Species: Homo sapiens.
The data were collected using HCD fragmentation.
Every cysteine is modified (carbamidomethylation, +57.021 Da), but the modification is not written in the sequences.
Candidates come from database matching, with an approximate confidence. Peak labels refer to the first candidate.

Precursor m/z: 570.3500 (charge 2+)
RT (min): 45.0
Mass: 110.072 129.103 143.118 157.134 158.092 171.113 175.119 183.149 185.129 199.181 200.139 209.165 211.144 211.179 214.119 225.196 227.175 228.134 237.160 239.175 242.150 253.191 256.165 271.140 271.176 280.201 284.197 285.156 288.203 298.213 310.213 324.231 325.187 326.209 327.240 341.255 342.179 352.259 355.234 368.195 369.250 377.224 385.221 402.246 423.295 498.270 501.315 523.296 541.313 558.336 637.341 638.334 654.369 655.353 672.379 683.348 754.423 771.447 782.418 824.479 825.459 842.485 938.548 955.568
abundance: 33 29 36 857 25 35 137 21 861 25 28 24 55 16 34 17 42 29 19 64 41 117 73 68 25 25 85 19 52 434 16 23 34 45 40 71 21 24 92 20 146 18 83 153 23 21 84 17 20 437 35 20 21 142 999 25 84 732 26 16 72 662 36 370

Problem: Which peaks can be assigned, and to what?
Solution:
internal AV-CO	143.12
a2	157.13
y1-NH3	158.09
internal AV	171.11
y1	175.12
b2	185.13
internal IL-CO	199.18
internal NL-CO	200.14
internal VN	214.12
internal IL	227.18
internal NL	228.13
internal VNG	271.14
y2-NH3	271.18
b3-H2O	280.20
internal LAV	284.20
internal AVN	285.16
y2	288.20
b3	298.21
a4	341.26
internal AVNG	342.18
b4	369.25
y3-NH3	385.22
y3	402.25
y4	501.32
y5-NH3	541.31
y5	558.34
y6-NH3	655.35
y6	672.38
y7-NH3	754.42
y7	771.45
y8-NH3	825.46
y8	842.49
y9-NH3	938.55
y9	955.57

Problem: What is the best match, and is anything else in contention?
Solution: AILAVNGVNLR [very high, 99%]

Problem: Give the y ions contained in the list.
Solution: y1, y2, y3, y4, y5, y6, y7, y8 and y9.